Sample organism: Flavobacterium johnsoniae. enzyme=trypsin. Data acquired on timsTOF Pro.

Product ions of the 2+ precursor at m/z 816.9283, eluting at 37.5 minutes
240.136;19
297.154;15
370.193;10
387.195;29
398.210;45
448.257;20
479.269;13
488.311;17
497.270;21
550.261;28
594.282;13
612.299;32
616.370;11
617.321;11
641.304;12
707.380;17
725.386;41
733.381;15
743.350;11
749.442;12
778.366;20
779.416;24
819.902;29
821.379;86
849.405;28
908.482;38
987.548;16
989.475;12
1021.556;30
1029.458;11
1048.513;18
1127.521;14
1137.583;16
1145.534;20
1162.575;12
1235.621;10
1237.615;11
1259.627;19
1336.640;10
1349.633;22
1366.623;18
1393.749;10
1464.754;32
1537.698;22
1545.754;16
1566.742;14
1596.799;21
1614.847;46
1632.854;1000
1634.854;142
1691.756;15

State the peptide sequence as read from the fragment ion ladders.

The precursor appears at m/z 816.9283 with charge 2+; its neutral mass is 1631.842 Da.

The y series goes from the C-terminus, and its starting value is water plus a proton (19.018):
y 488.311: +469.293 = a gap (residues unknown)
y 616.370: +128.059 = Q
y 779.416: +163.046 = Y
y 1021.556: +242.140 = perhaps E + L/I, or K + N (order unknown)
y 1464.754: +443.198 = a gap (residues unknown)
Delta mass, final y ion to intact peptide (MH+): 168.10 = perhaps A + P (order unknown)

Here is the b series, read from the N-terminus and starting from a proton (1.007):
b 240.136: +239.129 = a gap (residues unknown)
b 297.154: +57.018 = G
b 398.210: +101.056 = T
b 497.270: +99.060 = V
b 612.299: +115.029 = D
b 725.386: +113.087 = L/I
b 1145.534: +420.148 = a gap (residues unknown)
Mass difference, last b ion to MH+ minus H2O: 469.30 = a gap (residues unknown)

Across the two ladders, b 240.136 to the complement of y 1464.754: 71.03 = A
Across the two ladders, b 725.386 to the complement of y 779.416: 129.05 = E

The steps fix [168.10 Da]AGTVDLEYQ[469.293 Da], where a mass stands for residues that they leave open. Mass does not tell L from I, so L stands for either.

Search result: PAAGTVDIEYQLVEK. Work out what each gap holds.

The gap of 168.10 is PA, calculated 168.090.
The gap of 469.293 is LVEK, calculated 469.290.
The peptide's calculated mass is 1631.841 Da.

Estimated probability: 99%
Fragment ions: 240.136 [b3+]; 297.154 [b4+]; 398.210 [b5+]; 479.269 [b6-H2O+]; 488.311 [y4+]; 497.270 [b6+]; 594.282 [b7-H2O+]; 612.299 [b7+]; 616.370 [y5+]; 707.380 [b8-H2O+]; 725.386 [b8+]; 779.416 [y6+]; 908.482 [y7+]; 1021.556 [y8+]; 1127.521 [b11-H2O+]; 1145.534 [b11+]; 1464.754 [y13+]; 1632.854 [p+]